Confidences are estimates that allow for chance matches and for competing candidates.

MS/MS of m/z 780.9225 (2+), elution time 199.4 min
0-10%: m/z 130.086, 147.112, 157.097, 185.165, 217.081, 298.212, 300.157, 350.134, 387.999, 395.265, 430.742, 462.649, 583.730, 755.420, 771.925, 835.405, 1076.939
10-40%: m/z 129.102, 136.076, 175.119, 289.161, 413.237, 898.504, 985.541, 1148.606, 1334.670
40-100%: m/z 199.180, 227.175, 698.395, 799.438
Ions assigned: y1+ at 175.119, y8+ at 698.395, y9+ at 799.438, y10+ at 898.504, y11+ at 985.541, y12+ at 1148.606, y14+ at 1334.670, b2+ at 227.175, b3+ at 298.212, b4+ at 413.237, a2+ at 199.180, prec-H2O++ at 771.925, LAD internal at 300.157, ADY internal at 350.134, imm. Y at 136.076
Candidate sequences:
1) LLADYSVTPGAGGALR (prob. 0.99)
PTMs: none | Elemental formula: C69H113N19O22 | Monoisotopic mass: 1559.8308 Da | Explained intensity: 81% | Backbone bonds with an ion: 8 of 15 | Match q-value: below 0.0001 | Neutral mass: 1559.830 Da | Stretches of unproven order: P9-L15

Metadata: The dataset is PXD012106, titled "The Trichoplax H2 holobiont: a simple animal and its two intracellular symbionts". The sample was taken from Trichoplax sp. H2. Sample conditions: material: whole animals. The protease used was trypsin. Spectra were recorded on Q Exactive using HCD fragmentation.